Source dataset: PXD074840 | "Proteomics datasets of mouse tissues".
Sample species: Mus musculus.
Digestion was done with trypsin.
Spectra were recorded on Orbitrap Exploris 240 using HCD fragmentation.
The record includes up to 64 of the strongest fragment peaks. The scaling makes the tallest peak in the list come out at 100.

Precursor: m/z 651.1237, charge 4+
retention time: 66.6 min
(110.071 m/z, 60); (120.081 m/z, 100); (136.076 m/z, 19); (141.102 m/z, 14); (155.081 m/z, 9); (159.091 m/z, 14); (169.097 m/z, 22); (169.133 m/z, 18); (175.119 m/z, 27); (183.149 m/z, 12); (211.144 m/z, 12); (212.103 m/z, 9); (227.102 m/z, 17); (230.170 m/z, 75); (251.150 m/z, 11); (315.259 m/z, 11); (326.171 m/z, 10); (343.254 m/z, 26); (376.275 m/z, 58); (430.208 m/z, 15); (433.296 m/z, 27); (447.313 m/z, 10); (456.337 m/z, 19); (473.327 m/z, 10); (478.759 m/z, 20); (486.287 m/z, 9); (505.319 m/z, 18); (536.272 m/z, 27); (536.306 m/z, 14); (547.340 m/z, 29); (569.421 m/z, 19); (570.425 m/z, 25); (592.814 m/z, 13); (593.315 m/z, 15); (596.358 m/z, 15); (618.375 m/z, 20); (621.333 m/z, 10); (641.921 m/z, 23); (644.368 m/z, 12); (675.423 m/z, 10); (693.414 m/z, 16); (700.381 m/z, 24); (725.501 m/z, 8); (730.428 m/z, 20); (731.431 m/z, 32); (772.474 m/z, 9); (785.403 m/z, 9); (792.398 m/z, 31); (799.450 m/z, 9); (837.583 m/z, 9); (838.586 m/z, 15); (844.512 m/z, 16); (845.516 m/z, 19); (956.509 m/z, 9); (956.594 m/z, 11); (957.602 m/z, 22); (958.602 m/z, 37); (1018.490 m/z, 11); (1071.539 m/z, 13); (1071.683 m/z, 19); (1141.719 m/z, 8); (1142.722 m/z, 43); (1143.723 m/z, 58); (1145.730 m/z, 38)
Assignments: [(136.076, "immonium Y"), (230.170, "tag ion"), (376.275, "y_1"), (433.296, "y_2"), (596.358, "y_3"), (693.414, "y_4")]
Assignment: MGLINK(+229.16)EEVLLPLDNPYGK(+229.16)
Posterior probability: 60%
Also possible: none
Neutral mass: 2600.466 Da